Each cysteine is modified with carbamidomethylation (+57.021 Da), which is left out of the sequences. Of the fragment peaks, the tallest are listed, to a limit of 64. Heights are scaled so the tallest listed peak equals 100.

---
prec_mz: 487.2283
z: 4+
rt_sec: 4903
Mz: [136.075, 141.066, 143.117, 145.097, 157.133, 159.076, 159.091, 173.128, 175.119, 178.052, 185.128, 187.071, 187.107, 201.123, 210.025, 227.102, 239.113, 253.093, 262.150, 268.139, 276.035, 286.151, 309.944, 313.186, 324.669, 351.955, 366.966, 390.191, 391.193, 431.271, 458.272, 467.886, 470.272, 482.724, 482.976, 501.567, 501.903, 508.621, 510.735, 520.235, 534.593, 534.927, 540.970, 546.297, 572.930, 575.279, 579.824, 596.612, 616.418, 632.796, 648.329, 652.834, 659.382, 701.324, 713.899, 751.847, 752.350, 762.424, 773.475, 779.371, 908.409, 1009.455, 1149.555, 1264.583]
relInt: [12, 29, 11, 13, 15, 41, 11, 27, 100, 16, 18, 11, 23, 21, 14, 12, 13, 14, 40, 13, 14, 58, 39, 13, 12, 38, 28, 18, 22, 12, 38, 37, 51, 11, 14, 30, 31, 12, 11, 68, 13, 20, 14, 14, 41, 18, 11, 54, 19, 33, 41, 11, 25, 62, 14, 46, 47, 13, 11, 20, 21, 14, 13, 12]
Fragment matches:
175.119	y1
262.150	y2
391.193	y3
520.235	y4
648.329	y5
324.669	y5^2+
779.371	y6
390.191	y6^2+
908.409	y7
1149.555	y9
575.279	y9^2+
1264.583	y10
632.796	y10^2+
701.324	y11^2+
467.886	y11^3+
751.847	y12^2+
501.567	y12^3+
534.593	y13^3+
572.930	y14^3+
596.612	y15^3+
159.076	b2
141.066	b2-18
510.735	b10-18^2+
482.724	p-18^4+
482.976	p-17^4+
173.128	int VT-28
187.071	int AD
201.123	int VT
239.113	int TH
253.093	int HD
501.903	y12^3+ isotope
534.927	y13^3+ isotope
752.350	y12^2+ isotope
Putative peptide: GTADVTHDLQEMKEESR
ID confidence: almost certain
Other possibilities: none in contention
Calculated monoisotopic mass: 1944.8847 Da
Intensity explained: 62%
Cleavages seen: 14 of 16
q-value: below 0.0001
Protein match: Solute carrier family 2, facilitated glucose transporter member 1 (SLC2A1, P11166)
Residues: 233-249
Observed mass: 1944.884 Da

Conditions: Species listed for the study: Homo sapiens and Mus musculus. The sample was digested using trypsin. The instrument in this experiment was Q Exactive.